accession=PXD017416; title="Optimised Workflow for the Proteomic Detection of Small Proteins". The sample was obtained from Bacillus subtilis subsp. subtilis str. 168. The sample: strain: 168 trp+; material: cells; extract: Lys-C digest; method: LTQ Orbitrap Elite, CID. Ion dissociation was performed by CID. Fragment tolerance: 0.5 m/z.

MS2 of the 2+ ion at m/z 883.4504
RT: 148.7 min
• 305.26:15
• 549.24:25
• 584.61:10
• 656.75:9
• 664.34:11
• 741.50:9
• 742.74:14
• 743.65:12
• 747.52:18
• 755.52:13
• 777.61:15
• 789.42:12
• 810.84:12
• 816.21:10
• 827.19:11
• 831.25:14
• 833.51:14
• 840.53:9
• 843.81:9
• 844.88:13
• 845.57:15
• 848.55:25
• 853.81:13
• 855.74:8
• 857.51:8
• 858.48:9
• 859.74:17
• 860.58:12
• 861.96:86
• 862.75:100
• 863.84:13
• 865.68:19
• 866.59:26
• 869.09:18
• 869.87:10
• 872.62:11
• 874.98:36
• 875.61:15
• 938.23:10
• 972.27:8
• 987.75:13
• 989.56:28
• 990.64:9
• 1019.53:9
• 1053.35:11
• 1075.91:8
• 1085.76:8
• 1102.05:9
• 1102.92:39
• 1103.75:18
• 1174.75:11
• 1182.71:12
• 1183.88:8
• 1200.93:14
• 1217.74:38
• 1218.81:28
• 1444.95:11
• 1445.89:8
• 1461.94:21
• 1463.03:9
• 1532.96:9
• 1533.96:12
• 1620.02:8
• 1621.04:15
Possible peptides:
1. [+43.0058]-AISRIYELLDEDASK (0.80)
Peak assignments: 1102.92 b9; 1217.74 b10; 1218.81 b10 M+1; 989.56 b8; 549.24 y5; 1461.94 b12; 747.52 b6; 1103.75 b9 M+1; 305.26 y3; 777.61 y7; 1182.71 y10; 664.34 y6; 872.62 y8-H2O; 584.61 b5; 1532.96 b13; 858.48 b7-H2O; 1019.53 y9; 1463.03 b12 M+1; 990.64 b8 M+1; 1085.76 b9-NH3; 1620.02 b14; 1183.88 y10 M+1